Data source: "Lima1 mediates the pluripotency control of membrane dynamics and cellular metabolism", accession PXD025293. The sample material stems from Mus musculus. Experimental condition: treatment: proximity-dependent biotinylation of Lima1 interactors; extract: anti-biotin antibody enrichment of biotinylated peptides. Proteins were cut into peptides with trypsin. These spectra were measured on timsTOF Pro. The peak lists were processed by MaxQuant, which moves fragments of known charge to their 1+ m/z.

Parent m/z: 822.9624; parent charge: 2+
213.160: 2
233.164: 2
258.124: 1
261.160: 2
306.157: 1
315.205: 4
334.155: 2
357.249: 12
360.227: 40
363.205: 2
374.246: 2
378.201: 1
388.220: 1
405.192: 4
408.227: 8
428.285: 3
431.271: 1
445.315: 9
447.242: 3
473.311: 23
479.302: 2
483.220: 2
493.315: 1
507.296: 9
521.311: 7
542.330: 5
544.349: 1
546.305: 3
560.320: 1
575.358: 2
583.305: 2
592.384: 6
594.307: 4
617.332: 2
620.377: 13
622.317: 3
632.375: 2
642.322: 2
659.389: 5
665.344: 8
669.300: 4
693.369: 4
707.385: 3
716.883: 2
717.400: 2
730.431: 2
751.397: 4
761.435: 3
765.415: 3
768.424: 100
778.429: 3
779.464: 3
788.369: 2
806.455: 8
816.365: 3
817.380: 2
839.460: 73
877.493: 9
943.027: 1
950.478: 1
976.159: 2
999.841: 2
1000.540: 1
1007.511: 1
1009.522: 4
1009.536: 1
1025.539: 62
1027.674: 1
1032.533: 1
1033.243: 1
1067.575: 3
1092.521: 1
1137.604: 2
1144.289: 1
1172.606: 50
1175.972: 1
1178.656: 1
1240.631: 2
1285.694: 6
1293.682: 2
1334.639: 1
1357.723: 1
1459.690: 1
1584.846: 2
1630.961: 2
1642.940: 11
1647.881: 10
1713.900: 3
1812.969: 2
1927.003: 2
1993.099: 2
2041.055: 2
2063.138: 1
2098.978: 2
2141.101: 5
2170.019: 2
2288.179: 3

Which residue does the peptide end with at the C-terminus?
Lysine, symbol K.

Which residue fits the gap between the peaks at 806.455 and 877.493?
gap=71.038; residue=alanine (A); residue mass=71.037

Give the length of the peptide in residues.
Peptide length = 14 residues.

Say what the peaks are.
357.249: y3; 428.285: y4; 542.330: y5; 768.424: y7; 839.460: y8; 1025.539: y9; 1172.606: y10; 1285.694: y11; 716.883: y12++; 213.160: b2; 360.227: b3; 473.311: b4; 620.377: b5; 806.455: b6; 877.493: b7; 751.397: y7-NH3; 445.315: a4; 592.384: a5; 233.164: int. FI-CO; 258.124: int. WA; 261.160: int. FI; 306.157: int. FW-CO; 334.155: int. FW; 405.192: int. FWA; 408.227: int. FIF; 507.296: int. VFIF; 594.307: int. FIFW; 622.317: int. PENAPL

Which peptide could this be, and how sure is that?
1. LVFIFWAPENAPLK: 99%

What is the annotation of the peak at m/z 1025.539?
m/z 1025.539 is assigned as y9, that is, the last 9 residues (WAPENAPLK), charge 1+.

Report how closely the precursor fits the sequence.
The computed m/z is 822.9611; the error is therefore +1.6 ppm.

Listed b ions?
b2, b3, b4, b5, b6 and b7.

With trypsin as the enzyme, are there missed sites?
Missed cleavages: none.